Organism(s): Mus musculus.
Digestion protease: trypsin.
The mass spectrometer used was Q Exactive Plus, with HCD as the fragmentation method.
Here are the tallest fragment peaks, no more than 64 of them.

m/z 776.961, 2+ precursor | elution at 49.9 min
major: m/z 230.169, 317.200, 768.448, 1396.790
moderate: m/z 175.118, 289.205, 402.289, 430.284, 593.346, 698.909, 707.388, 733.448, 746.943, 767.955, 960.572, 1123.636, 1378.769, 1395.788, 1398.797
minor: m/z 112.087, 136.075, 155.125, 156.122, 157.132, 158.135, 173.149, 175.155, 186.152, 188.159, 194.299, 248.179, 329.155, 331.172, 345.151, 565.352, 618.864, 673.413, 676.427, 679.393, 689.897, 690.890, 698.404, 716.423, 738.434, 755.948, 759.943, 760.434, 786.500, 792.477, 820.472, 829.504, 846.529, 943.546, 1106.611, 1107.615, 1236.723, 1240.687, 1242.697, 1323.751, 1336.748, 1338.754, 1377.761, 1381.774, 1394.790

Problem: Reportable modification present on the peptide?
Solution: Yes, as follows: a TMT 6/10/11-plex tag on the N-terminus and a TMT 6/10/11-plex tag on K9.

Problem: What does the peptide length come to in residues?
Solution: 10 residues in total.

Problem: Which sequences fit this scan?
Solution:
#1 (+229.16)-SLYNLGGSK(+229.16)R (confidence 99%)

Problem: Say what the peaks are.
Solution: 175.118 y(1), 676.427 y(4), 733.448 y(5), 846.529 y(6), 960.572 y(7), 1123.636 y(8), 1236.723 y(9), 618.864 y(9)^2, 317.200 b(1), 430.284 b(2), 593.346 b(3), 707.388 b(4), 820.472 b(5), 716.423 y(5)-NH3, 829.504 y(6)-NH3, 943.546 y(7)-NH3, 1106.611 y(8)-NH3, 289.205 a(1), 402.289 a(2), 565.352 a(3), 679.393 a(4), 792.477 a(5), 767.955 precursor-H2O^2, 768.448 precursor-NH3^2, 112.087 R-NH3 immonium, 136.075 Y immonium, 230.169 intact tag, 1107.615 y(8)-NH3 M+1